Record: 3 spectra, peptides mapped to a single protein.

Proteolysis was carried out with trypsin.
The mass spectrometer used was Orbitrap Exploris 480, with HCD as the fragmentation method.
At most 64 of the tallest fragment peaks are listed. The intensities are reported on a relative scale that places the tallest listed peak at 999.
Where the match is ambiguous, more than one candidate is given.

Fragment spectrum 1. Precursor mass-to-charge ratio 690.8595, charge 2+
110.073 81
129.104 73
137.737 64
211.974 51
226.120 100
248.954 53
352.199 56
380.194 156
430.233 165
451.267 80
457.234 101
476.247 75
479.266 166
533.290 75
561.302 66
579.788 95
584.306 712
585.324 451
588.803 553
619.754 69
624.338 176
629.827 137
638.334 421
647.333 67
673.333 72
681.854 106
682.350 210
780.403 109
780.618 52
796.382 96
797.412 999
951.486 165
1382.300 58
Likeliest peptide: RNWKPDPGPQVS 0.99
Ion assignments: 226.120 = internal PQ | 380.194 = internal PGPQ | 430.233 = y4 | 457.234 = b3 | 476.247 = b8++ | 479.266 = internal PGPQV | 584.306 = y6 | 585.324 = b4 | 588.803 = b10++ | 629.827 = b11-NH3++ | 638.334 = b11++ | 681.854 = precursor-H2O++ | 682.350 = precursor-NH3++ | 796.382 = y8 | 797.412 = b6 | 951.486 = b8

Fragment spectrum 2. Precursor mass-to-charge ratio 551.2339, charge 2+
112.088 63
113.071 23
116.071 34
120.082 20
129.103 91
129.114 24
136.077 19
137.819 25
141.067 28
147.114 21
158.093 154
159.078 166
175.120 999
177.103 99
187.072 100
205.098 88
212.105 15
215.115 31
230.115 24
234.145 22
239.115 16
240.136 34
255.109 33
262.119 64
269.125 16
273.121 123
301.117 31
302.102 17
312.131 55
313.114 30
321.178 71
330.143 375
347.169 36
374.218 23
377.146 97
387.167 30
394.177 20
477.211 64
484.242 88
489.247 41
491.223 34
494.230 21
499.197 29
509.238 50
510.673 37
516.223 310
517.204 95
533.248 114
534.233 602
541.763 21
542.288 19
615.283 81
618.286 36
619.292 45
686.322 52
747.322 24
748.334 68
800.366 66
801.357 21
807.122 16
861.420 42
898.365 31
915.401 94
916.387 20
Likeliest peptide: DADNAMYSSK 0.99
Ion assignments: 129.103 = y1-H2O | 136.077 = imm(Y) | 147.114 = y1 | 159.078 = a2 | 187.072 = b2 | 234.145 = y2 | 302.102 = b3 | 321.178 = y3 | 484.242 = y4 | 615.283 = y5 | 686.322 = y6 | 800.366 = y7 | 898.365 = y8-NH3 | 915.401 = y8

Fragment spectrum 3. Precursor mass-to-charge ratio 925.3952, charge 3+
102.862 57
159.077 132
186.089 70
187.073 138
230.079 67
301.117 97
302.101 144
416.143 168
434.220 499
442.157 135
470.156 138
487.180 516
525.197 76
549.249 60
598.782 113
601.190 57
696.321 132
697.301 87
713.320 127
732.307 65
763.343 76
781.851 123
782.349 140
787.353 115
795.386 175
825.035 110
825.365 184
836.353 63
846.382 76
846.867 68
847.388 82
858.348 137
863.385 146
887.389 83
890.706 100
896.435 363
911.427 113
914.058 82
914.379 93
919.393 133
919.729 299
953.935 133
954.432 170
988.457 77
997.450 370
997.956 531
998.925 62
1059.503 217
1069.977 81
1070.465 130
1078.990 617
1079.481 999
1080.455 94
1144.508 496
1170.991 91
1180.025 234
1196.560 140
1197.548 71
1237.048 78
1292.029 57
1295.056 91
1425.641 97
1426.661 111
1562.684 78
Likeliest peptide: DADNAMYSSKEHGGDHYTVFDAGMR 0.99
Ion assignments: 159.077 = a2 | 186.089 = internal NA | 187.073 = b2 | 230.079 = internal DN | 301.117 = internal ADN | 302.101 = b3 | 416.143 = b4 | 434.220 = y4 | 470.156 = b5-NH3 | 487.180 = b5 | 549.249 = y5 | 598.782 = y10++ | 601.190 = b6-NH3 | 696.321 = y6 | 713.320 = y13++ | 732.307 = b14++ | 781.851 = y14++ | 782.349 = y14++ 13C | 795.386 = y7 | 825.035 = y22+++ | 825.365 = y22+++ 13C | 846.382 = y15++ | 858.348 = b16++ | 896.435 = y8 | 919.393 = precursor-H2O+++ | 919.729 = precursor-NH3+++ | 953.935 = y17++ | 954.432 = y17++ 13C | 988.457 = y18-H2O++ | 997.450 = y18++ | 997.956 = y18++ 13C | 1059.503 = y9 | 1069.977 = y19-H2O++ | 1070.465 = y19-NH3++ | 1078.990 = y19++ | 1144.508 = y20++ | 1170.991 = b21++ | 1180.025 = y21++ | 1196.560 = y10 | 1237.048 = y22++ | 1292.029 = b24-NH3++ | 1425.641 = y13 | 1562.684 = y14

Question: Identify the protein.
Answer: Diguanylate cyclase (C3Y92_14090, A0A4P6HQU7, Solidesulfovibrio carbinolicus).

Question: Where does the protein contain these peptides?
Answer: DADNAMYSSK (273-282), DADNAMYSSKEHGGDHYTVFDAGMR (273-297), RNWKPDPGPQVS (557-568).

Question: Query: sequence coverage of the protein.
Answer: 37 of the 568 residues, or 7%.